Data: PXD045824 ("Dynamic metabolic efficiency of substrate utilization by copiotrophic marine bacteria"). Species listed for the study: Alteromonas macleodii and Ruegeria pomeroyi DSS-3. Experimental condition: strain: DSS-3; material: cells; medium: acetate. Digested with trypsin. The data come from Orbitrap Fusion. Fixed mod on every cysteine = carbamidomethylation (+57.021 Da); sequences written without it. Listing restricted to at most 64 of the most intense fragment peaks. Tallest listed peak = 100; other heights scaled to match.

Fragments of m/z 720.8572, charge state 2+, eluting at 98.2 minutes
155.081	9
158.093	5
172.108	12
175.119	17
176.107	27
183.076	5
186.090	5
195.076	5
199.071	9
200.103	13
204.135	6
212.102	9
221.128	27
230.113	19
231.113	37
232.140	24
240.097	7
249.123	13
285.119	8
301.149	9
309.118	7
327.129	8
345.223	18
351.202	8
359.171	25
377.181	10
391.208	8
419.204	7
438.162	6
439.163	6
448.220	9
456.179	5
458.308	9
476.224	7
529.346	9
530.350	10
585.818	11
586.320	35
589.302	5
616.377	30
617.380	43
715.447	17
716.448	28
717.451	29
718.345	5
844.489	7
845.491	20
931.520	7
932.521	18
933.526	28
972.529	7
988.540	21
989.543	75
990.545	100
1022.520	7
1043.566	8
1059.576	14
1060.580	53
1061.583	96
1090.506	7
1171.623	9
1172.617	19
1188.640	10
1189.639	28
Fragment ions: {"204.135": "y2", "351.202": "y3", "1022.520": "y10", "419.204": "b4", "476.224": "b5", "589.302": "b6", "718.345": "b7", "1090.506": "b11", "448.220": "y4-H2O", "391.208": "a4"}
Top hit: [Gln->pyro-Glu]-QLGHGLEISGDFGK [0.90]
Modifications: cyclisation to pyroglutamate on the N-terminus | Monoisotopic mass: 1439.7045 Da | Share of listed intensity explained: 6% | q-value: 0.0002 | From protein: Uncharacterized protein (SPO2724, Q5LPX2) | Residues: 1289-1302 | Neutral mass: 1439.700 Da